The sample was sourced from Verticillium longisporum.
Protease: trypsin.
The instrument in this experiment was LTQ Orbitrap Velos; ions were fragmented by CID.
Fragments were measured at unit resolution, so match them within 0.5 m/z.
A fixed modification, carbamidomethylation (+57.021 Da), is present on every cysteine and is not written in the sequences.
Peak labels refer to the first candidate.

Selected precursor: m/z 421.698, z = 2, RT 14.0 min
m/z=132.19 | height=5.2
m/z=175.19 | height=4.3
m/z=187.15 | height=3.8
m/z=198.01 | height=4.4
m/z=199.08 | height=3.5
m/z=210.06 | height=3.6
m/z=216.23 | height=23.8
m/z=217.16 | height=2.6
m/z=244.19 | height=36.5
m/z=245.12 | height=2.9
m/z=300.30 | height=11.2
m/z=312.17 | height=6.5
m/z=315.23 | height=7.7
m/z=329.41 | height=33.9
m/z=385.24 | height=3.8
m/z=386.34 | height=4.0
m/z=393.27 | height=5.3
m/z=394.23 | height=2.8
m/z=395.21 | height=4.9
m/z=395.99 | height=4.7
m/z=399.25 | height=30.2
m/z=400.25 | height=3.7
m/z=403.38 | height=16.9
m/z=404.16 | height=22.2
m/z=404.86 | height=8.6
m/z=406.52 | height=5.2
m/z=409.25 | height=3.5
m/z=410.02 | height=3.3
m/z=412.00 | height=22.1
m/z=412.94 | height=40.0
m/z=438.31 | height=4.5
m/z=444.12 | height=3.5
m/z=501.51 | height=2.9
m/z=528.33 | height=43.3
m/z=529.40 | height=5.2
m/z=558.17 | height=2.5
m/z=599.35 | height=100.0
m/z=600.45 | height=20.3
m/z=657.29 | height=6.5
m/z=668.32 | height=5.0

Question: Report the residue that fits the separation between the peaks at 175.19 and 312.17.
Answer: The observed gap, 136.98, agrees with the residue mass of histidine (H), 137.06.

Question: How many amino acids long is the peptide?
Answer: It contains 7 residues.

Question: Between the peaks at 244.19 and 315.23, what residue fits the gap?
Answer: The step is 71.04; alanine (A) has residue mass 71.04 and matches it.

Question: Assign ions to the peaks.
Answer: 175.19 [y1+]; 216.23 [a2+]; 244.19 [b2+]; 300.30 [y5++]; 312.17 [y2+]; 315.23 [b3+]; 393.27 [y6++]; 399.25 [y3+]; 400.25 [y3+ isotope]; 412.94 [precursor-H2O++]; 528.33 [y4+]; 529.40 [y4+ isotope]; 599.35 [y5+]; 600.45 [y5+ isotope]; 668.32 [b6+]

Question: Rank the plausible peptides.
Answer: GWAESHR
Conf.: almost certain, 99%

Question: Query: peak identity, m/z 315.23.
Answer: For m/z 315.23, the assignment is b3+: the first 3 residues (GWA), charge 1+.